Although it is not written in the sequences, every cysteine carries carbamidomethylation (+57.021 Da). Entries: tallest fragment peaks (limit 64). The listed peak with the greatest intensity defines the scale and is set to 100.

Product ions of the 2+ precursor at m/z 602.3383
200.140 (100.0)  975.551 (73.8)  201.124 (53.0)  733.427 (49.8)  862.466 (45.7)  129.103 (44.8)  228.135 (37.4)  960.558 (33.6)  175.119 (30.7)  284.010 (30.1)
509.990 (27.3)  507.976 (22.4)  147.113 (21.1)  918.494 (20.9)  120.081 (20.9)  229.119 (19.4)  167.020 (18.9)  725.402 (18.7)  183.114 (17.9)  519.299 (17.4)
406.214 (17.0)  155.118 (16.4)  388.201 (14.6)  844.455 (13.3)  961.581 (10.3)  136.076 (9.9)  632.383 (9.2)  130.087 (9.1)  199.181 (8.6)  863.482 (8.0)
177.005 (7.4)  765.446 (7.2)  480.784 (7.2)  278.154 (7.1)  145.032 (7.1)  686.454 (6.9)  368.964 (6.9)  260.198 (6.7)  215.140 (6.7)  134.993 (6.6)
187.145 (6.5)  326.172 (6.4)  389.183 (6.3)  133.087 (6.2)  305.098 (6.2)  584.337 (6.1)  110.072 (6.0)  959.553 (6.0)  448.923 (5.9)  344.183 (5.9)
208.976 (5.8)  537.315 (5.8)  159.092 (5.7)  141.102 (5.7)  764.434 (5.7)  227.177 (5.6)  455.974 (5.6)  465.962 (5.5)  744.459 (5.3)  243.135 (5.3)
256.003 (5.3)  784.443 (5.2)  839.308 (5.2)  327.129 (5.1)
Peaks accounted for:
* 147.113 = y1
* 278.154 = y2
* 406.214 = y3
* 519.299 = y4
* 632.383 = y5
* 733.427 = y6
* 862.466 = y7
* 975.551 = y8
* 229.119 = b2
* 129.103 = y1-H2O
* 130.087 = y1-NH3
* 388.201 = y3-H2O
* 389.183 = y3-NH3
* 844.455 = y7-H2O
* 201.124 = a2
* 326.172 = int. LET-H2O
* 344.183 = int. LET
Suggested sequence: N[Deamidated]ILETLLQMK
Match confidence: very high
Mods: deamidation on N1
Chemical formula: C53H94N12O17S
Protein: Small ribosomal subunit protein mS35 (MRPS35, P82673)
Measured neutral mass: 1202.662 Da

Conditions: The sample derives from Homo sapiens. Cleaved with trypsin. The data were collected using HCD fragmentation.